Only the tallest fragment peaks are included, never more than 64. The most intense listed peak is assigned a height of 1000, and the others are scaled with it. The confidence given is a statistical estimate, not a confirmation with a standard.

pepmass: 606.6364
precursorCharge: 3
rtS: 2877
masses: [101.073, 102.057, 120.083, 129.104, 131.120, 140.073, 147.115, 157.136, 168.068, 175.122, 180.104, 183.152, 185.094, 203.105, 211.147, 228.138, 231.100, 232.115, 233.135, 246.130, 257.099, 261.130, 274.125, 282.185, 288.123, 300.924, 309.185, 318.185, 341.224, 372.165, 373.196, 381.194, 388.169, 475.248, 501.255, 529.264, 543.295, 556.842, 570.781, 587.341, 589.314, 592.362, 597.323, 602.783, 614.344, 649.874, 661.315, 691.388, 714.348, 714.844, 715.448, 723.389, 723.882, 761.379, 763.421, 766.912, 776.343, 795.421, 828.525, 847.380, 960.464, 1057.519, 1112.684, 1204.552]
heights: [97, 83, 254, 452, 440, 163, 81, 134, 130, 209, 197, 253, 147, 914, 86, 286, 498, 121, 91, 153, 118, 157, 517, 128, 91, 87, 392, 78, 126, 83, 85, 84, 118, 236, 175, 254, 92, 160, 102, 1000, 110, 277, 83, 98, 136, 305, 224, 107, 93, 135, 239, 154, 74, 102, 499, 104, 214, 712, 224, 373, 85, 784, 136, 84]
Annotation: 175.122 = y1, 475.248 = y3, 661.315 = y5, 776.343 = y6, 847.380 = y7, 960.464 = y8, 1057.519 = y9, 529.264 = y9++, 1204.552 = y10, 602.783 = y10++, 274.125 = b2, 373.196 = b3, 501.255 = b4, 614.344 = b5, 761.379 = b6, 570.781 = y10-CH4SO++, 714.348 = y12-H2O++, 714.844 = y12-NH3++, 246.130 = a2, 282.185 = int PLA, 341.224 = int VQI, 388.169 = int C[+57.0215]VQ, 101.073 = imm. Q
Candidate: LC[+57.0215]VQIM[+15.9949]PLADADHYR (0.99)
Share of listed intensity explained: 32% | Order not fixed by the main ion series: L1-C2, A11-D12, H13-Y14

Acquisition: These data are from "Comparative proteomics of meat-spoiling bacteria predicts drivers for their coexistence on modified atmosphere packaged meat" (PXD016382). Experimental condition: material: bacterial cells; medium: meat simulation medium; time: exponential growth phase. The proteins had been digested by trypsin. Fragment spectra were generated by HCD and measured on Q Exactive HF-X.